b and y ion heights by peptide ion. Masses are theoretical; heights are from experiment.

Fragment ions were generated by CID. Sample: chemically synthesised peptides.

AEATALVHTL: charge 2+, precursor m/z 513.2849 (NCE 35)
201.087 46 b2
233.150 18 y2
272.124 24 b3
327.203 1 y6^2
370.208 90 y3
373.172 26 b4
377.727 1 y7^2
397.214 2 b8^2
413.245 12 y8^2
444.209 33 b5
447.738 12 b9^2
469.277 63 y4
477.766 3 y9^2
557.293 41 b6
582.361 77 y5
653.398 50 y6
656.361 64 b7
754.446 50 y7
793.420 28 b8
825.483 100 y8
894.468 6 b9
954.525 1 y9

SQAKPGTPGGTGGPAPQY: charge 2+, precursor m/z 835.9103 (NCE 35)
287.135 10 b3
310.140 1 y2
407.193 59 y3
415.230 6 b4
441.227 1 b10^2
478.230 1 y4
491.751 1 b11^2
512.283 1 b5
520.262 1 b12^2
569.304 2 b6
575.282 7 y5
597.299 1 b14^2
632.304 6 y6
670.352 42 b7
681.344 3 b16^2
689.325 9 y7
692.846 9 y15^2
728.365 12 y16^2
745.373 18 b17^2
767.405 2 b8
790.373 4 y8
792.394 2 y17^2
824.426 2 b9
847.394 2 y9
881.448 3 b10
904.416 2 y10
982.495 8 b11
1001.469 70 y11
1039.517 7 b12
1096.538 10 b13
1102.516 3 y12
1159.538 1 y13
1193.591 1 b14
1256.591 71 y14
1264.628 100 b15
1361.681 2 b16
1384.686 4 y15
1455.723 2 y16
1489.739 1 b17
1583.781 1 y17

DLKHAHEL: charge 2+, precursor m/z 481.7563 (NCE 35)
229.118 6 b2
235.124 1 y4^2
247.640 1 b4^2
261.145 4 y2
351.688 9 b6^2
357.213 6 b3
367.701 37 y6^2
398.203 27 y3
416.209 49 b7^2
424.243 100 y7^2
469.241 17 y4
494.272 2 b4
565.309 12 b5
606.299 50 y5
702.368 28 b6
734.394 19 y6
831.411 1 b7
847.478 1 y7

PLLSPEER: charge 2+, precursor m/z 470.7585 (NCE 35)
175.119 2 y1
211.144 34 b2
265.632 1 y4^2
304.162 14 y2
324.228 17 b3
365.690 1 y6^2
411.260 12 b4
422.232 1 y7^2
433.204 1 y3
508.313 1 b5
530.257 27 y4
617.289 52 y5
637.356 7 b6
730.373 100 y6
766.398 1 b7
843.457 9 y7

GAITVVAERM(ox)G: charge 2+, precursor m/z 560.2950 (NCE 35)
223.075 13 y2
242.150 3 b3
290.131 1 y5^2
339.666 1 y6^2
343.198 7 b4
379.176 21 y3
389.200 1 y7^2
439.724 4 y8^2
442.266 32 b5
449.261 12 b9^2
496.266 7 y9^2
508.218 38 y4
522.779 38 b10^2
531.784 2 y10^2
541.334 25 b6
579.255 46 y5
612.372 20 b7
678.324 100 y6
741.414 10 b8
777.392 15 y7
878.440 14 y8
897.515 45 b9
991.524 1 y9

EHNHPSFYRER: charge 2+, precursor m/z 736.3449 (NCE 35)
267.109 3 b2
304.162 1 y2
381.152 4 b3
385.701 1 y5^2
425.186 1 b7^2
429.217 1 y6^2
460.263 1 y3
477.743 2 y7^2
518.211 5 b4
546.273 6 y8^2
584.768 1 b9^2
603.294 12 y9^2
615.263 1 b5
623.326 1 y4
649.289 8 b10^2
671.824 100 y10^2
702.295 1 b6
770.394 1 y5
849.364 1 b7
857.426 2 y6
954.479 18 y7
1012.427 1 b8
1091.538 4 y8
1168.528 3 b9
1205.581 1 y9
1297.571 16 b10

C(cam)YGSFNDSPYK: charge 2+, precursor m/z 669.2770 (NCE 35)
305.148 1 y5^2
310.176 3 y2
324.101 16 b2
362.169 1 y6^2
381.123 11 b3
407.229 20 y3
435.703 1 y7^2
468.155 6 b4
479.219 1 y8^2
494.261 24 y4
507.730 1 y9^2
589.262 2 y10^2
609.288 6 y5
615.223 3 b5
723.331 16 y6
729.266 1 b6
844.293 14 b7
870.399 23 y7
931.325 6 b8
957.431 22 y8
1014.453 100 y9
1028.378 1 b9
1177.516 2 y10
1191.441 3 b10

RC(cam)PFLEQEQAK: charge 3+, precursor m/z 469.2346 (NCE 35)
147.113 8 y1
207.600 4 b3^2
218.150 11 y2
281.134 34 b4^2
302.158 17 y5^2
317.139 9 b2
337.676 82 b5^2
346.208 13 y3
366.680 27 y6^2
402.197 95 b6^2
414.192 3 b3
423.222 22 y7^2
475.251 25 y4
496.756 1 y8^2
530.748 19 b8^2
545.282 4 y9^2
561.260 71 b4
594.777 29 b9^2
603.310 100 y5
625.298 4 y10^2
630.296 45 b10^2
674.344 44 b5
732.352 59 y6
803.387 12 b6
845.436 14 y7
931.445 1 b7

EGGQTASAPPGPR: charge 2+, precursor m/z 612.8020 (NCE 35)
175.119 1 y1
187.071 1 b2
244.093 1 b3
272.172 1 y2
329.193 1 y3
341.188 1 y7^2
372.151 3 b4
426.246 4 y4
427.230 1 y9^2
473.199 3 b5
491.259 2 y10^2
519.770 1 y11^2
523.299 100 y5
544.236 10 b6
548.281 1 y12^2
594.336 40 y6
631.268 3 b7
681.368 44 y7
702.305 23 b8
752.405 18 y8
799.358 1 b9
853.453 14 y9
896.411 1 b10
953.432 1 b11
981.511 1 y10
1038.533 1 y11
1050.485 1 b12

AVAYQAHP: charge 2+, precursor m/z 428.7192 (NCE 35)
171.113 26 b2
242.150 7 b3
253.130 1 y2
308.148 1 y5^2
324.167 6 y3
343.666 11 y6^2
371.188 1 b7^2
393.201 3 y7^2
405.213 4 b4
452.225 7 y4
533.272 4 b5
604.309 2 b6
615.289 21 y5
686.326 100 y6
741.368 4 b7
785.394 1 y7

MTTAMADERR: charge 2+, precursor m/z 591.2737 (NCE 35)
175.119 14 y1
233.095 7 b2
323.667 2 y5^2
331.220 49 y2
334.143 9 b3
389.187 6 y6^2
405.180 12 b4
424.706 19 y7^2
460.263 100 y3
475.230 18 y8^2
525.753 11 y9^2
536.221 16 b5
575.290 10 y4
607.258 6 b6
646.327 9 y5
722.285 26 b7
777.367 11 y6
851.327 10 b8
949.452 2 y8
1007.428 24 b9

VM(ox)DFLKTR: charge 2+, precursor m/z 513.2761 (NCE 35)
175.119 9 y1
247.111 14 b2
259.176 1 y4^2
276.167 20 y2
332.711 6 y5^2
362.138 18 b3
390.224 21 y6^2
404.262 30 y3
426.220 1 b7^2
463.742 85 y7^2
509.206 1 b4
517.346 12 y4
622.291 8 b5
664.414 34 y5
750.385 2 b6
779.441 100 y6
851.433 11 b7
926.476 4 y7

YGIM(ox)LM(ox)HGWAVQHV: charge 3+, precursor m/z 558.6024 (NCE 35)
192.106 1 y3^2
221.092 9 b2
241.640 1 y4^2
255.145 12 y2
277.158 1 y5^2
334.176 7 b3
370.198 2 y6^2
383.204 6 y3
398.709 4 y7^2
439.699 6 b7^2
467.238 100 y8^2
468.209 12 b8^2
481.212 14 b4
482.272 15 y4
540.756 26 y9^2
553.309 6 y5
594.296 5 b5
597.298 30 y10^2
646.302 11 b11^2
670.816 97 y11^2
710.331 21 b12^2
727.358 44 y12^2
739.389 11 y6
741.331 7 b6
755.868 97 y13^2
778.860 8 b13^2
796.410 11 y7
878.390 2 b7
933.469 24 y8
935.411 1 b8
1080.504 1 y9
1121.491 1 b9
1192.528 1 b10
1193.588 1 y10
1291.596 1 b11
1419.655 1 b12

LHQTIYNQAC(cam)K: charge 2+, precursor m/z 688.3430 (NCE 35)
251.150 66 b2
297.174 1 b5^2
307.143 7 y2
310.645 1 y5^2
378.181 6 y3
379.209 27 b3
392.176 1 y6^2
435.727 1 b7^2
480.257 9 b4
499.756 1 b8^2
506.239 5 y4
535.275 1 b9^2
563.271 2 y9^2
593.341 26 b5
615.290 2 b10^2
620.282 21 y5
631.801 59 y10^2
756.404 11 b6
783.345 73 y6
870.447 5 b7
896.429 24 y7
997.477 65 y8
998.505 39 b8
1069.542 9 b9
1125.536 100 y9
1229.573 6 b10
1262.595 1 y10